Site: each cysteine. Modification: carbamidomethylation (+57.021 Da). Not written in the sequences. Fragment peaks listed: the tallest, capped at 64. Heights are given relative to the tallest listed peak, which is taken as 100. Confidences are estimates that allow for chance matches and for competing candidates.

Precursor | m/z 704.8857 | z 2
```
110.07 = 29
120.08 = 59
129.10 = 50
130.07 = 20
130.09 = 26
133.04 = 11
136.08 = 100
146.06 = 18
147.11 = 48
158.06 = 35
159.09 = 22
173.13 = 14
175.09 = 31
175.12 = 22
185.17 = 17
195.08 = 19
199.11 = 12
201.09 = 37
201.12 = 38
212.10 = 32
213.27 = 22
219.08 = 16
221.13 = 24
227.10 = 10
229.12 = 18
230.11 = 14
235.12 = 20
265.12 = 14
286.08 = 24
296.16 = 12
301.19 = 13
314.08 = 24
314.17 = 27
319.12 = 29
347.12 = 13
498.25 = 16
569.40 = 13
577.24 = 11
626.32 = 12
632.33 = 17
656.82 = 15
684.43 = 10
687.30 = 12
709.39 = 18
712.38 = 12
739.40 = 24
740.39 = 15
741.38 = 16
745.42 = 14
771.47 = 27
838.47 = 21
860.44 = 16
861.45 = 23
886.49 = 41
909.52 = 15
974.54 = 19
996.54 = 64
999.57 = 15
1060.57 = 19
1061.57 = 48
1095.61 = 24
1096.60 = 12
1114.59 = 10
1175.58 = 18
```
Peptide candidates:
  EALVSAVLQTYSK [99%]
Mods: none
Molecular formula: C63H105N15O21
Precursor error: -2.9 ppm
Backbone bonds with an ion: 9 of 12
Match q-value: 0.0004
Source protein: Unhealthy ribosome biogenesis protein 2 homolog (urb2, B0V0U5)
Position in protein: 459-471
Precursor neutral mass: 1407.757 Da
Residues whose order the peaks leave open: E1-A2, T10-S12
Ions assigned:
```
110.07 = 29 [unassigned]
120.08 = 59 [unassigned]
129.10 = 50 [y1-H2O]
130.07 = 20 [unassigned]
130.09 = 26 [y1-NH3]
133.04 = 11 [unassigned]
136.08 = 100 [immonium Y]
146.06 = 18 [unassigned]
147.11 = 48 [y1]
158.06 = 35 [unassigned]
159.09 = 22 [unassigned]
173.13 = 14 [unassigned]
175.09 = 31 [unassigned]
175.12 = 22 [unassigned]
185.17 = 17 [unassigned]
195.08 = 19 [unassigned]
199.11 = 12 [unassigned]
201.09 = 37 [b2]
201.12 = 38 [unassigned]
212.10 = 32 [unassigned]
213.27 = 22 [unassigned]
219.08 = 16 [unassigned]
221.13 = 24 [unassigned]
227.10 = 10 [unassigned]
229.12 = 18 [unassigned]
230.11 = 14 [unassigned]
235.12 = 20 [unassigned]
265.12 = 14 [unassigned]
286.08 = 24 [unassigned]
296.16 = 12 [b3-H2O]
301.19 = 13 [unassigned]
314.08 = 24 [unassigned]
314.17 = 27 [b3]
319.12 = 29 [unassigned]
347.12 = 13 [unassigned]
498.25 = 16 [y4]
569.40 = 13 [unassigned]
577.24 = 11 [unassigned]
626.32 = 12 [y5]
632.33 = 17 [unassigned]
656.82 = 15 [unassigned]
684.43 = 10 [unassigned]
687.30 = 12 [unassigned]
709.39 = 18 [unassigned]
712.38 = 12 [unassigned]
739.40 = 24 [y6]
740.39 = 15 [unassigned]
741.38 = 16 [unassigned]
745.42 = 14 [unassigned]
771.47 = 27 [unassigned]
838.47 = 21 [y7]
860.44 = 16 [unassigned]
861.45 = 23 [unassigned]
886.49 = 41 [unassigned]
909.52 = 15 [y8]
974.54 = 19 [unassigned]
996.54 = 64 [y9]
999.57 = 15 [unassigned]
1060.57 = 19 [unassigned]
1061.57 = 48 [unassigned]
1095.61 = 24 [y10]
1096.60 = 12 [unassigned]
1114.59 = 10 [unassigned]
1175.58 = 18 [unassigned]
```

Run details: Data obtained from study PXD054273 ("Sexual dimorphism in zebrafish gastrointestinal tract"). The biological material was derived from Danio rerio. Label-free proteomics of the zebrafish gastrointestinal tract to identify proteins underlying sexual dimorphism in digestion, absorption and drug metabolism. Conditions of this sample: material: gastrointestinal tract. Enzyme used for proteolysis: trypsin. For these measurements the instrument was Q Exactive HF and fragmentation was done by HCD.